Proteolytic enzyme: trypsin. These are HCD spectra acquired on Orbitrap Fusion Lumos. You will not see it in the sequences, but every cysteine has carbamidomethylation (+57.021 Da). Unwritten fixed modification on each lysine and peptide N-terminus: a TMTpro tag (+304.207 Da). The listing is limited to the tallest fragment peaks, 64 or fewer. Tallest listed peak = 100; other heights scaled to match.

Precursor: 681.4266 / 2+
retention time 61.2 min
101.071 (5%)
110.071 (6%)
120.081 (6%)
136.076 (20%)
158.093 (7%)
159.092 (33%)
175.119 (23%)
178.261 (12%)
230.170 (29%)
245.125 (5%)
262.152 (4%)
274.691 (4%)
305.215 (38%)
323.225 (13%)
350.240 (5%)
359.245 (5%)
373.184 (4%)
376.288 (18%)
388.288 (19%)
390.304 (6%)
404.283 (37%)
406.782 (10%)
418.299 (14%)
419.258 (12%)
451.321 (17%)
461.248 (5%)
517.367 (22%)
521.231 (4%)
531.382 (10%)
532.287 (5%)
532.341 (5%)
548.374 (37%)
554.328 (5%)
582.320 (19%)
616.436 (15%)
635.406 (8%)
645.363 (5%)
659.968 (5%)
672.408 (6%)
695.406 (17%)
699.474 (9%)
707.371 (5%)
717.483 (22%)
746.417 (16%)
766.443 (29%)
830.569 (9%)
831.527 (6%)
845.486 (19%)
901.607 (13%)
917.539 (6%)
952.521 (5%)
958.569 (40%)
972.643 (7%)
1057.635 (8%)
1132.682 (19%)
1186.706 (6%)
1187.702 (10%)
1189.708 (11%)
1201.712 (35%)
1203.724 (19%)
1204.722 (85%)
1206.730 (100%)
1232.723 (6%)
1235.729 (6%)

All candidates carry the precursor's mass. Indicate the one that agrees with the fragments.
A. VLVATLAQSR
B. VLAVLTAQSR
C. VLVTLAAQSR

Candidate C. A count of matched b and y ions gives 11 for A, 9 for B and 15 for C.

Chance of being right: 0.99
Matched peaks: y1+ (175.119), y2+ (262.152), y4+ (461.248), y5+ (532.287), y6+ (645.363), y7+ (746.417), y8+ (845.486), y9+ (958.569), b1+ (404.283), b2+ (517.367), b3+ (616.436), b4+ (717.483), b5+ (830.569), b6+ (901.607), b7+ (972.643), y1-NH3+ (158.093), y2-NH3+ (245.125), y3-NH3+ (373.184), b4-H2O+ (699.474), a1+ (376.288), Imm-Q (101.071), tag ion (305.215)